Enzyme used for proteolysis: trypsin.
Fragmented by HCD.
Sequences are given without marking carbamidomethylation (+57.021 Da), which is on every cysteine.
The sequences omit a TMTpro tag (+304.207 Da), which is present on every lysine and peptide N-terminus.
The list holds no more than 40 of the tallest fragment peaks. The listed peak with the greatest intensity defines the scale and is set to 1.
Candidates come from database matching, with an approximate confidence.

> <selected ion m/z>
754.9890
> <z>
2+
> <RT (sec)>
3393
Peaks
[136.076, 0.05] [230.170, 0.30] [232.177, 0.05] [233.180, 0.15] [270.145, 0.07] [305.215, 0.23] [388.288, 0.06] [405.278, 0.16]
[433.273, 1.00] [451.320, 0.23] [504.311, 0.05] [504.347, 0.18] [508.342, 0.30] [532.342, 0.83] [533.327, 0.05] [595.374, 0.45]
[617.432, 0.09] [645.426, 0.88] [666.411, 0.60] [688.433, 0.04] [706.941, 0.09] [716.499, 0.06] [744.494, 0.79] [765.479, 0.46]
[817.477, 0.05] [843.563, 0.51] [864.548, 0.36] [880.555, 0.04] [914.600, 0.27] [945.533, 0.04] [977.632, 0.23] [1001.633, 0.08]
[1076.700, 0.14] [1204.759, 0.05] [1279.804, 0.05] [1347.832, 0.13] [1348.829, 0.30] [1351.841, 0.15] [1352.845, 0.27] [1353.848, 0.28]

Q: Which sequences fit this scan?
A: QVIVVASGK
Confidence in the match: almost certain

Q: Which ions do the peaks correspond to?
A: 305.215 tag ion, 405.278 a1, 433.273 b1, 451.320 y1, 504.347 a2, 508.342 y2, 532.342 b2, 595.374 y3, 617.432 a3, 645.426 b3, 666.411 y4, 716.499 a4, 744.494 b4, 765.479 y5, 843.563 b5, 864.548 y6, 914.600 b6, 977.632 y7, 1001.633 b7, 1076.700 y8